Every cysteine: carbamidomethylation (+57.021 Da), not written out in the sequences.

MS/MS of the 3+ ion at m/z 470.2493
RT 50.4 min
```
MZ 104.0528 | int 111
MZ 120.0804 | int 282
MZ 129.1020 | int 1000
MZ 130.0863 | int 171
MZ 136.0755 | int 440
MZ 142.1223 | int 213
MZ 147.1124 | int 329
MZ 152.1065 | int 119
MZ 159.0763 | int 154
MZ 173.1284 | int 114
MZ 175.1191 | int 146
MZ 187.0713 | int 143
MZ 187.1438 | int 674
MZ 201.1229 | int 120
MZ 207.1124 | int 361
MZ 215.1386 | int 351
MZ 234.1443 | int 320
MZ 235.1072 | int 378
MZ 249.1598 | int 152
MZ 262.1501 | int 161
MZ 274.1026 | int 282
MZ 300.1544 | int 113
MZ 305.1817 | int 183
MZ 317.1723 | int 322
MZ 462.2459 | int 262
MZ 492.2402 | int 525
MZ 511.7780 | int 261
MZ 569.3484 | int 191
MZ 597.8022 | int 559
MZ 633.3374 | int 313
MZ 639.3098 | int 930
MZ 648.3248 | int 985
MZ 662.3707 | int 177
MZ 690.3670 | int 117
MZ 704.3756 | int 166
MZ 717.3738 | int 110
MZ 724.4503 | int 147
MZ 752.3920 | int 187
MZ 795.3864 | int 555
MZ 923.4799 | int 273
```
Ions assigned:
120.0804 → immonium F
129.1020 → y1-H2O
130.0863 → y1-NH3
147.1124 → y1
159.0763 → int TG
187.1438 → a2
215.1386 → b2
234.1443 → y2
274.1026 → int TGD
305.1817 → y3
462.2459 → y8++
511.7780 → y9++
597.8022 → y11++
648.3248 → y6
795.3864 → y7
923.4799 → y8
Interpretation: LTGDVKFDEVASK [very strong]
Calculated monoisotopic mass: 1407.7246 Da
Matched intensity: 54%
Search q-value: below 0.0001
Protein's organism: Bacteroides intestinalis
Precursor neutral mass: 1407.726 Da
Further peaks fit a co-eluting peptide: ADIFTESR, charge 2, m/z 469.73; its peaks: y1 175.1191, b2 187.0713, y2 262.1501, b3 300.1544, y4 492.2402, y5 639.3098, y6 752.3920

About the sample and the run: The digesting enzyme was trypsin. MS2 spectra: HCD, acquired on Orbitrap Exploris 480.